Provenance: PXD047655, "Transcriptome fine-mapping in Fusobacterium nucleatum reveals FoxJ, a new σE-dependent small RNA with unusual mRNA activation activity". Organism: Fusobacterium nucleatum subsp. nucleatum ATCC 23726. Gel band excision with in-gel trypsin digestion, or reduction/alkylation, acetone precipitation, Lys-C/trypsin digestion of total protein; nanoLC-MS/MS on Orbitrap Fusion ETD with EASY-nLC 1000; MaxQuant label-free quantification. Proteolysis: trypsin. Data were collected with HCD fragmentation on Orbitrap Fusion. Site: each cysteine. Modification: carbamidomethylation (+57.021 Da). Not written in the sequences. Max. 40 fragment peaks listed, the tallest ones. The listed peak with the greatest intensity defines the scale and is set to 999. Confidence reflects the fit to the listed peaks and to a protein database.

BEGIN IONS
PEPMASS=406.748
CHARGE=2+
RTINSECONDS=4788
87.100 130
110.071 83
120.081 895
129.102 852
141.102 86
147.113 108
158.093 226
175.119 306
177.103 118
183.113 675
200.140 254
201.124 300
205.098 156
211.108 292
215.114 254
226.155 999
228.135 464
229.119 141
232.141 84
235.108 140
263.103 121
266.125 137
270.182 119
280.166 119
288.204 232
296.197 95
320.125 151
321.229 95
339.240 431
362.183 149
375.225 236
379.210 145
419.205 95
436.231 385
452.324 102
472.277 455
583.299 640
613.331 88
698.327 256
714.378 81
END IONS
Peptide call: LNLPKLD (60%) or NIIPLDK (30%)
Different peptides fit this precursor.
Measured neutral mass: 811.481 Da
Labelled peaks (first sequence):
200.140 → a_2
211.108 → b_2-NH3
228.135 → b_2
229.119 → y_2-H2O
375.225 → y_3
472.277 → y_4
Likely co-fragmented peptide: IDFGFGR/2 at m/z 406.21, with y_1 175.119, y_2 232.141, y_3 379.210, y_4 436.231, y_5 583.299, y_6 698.327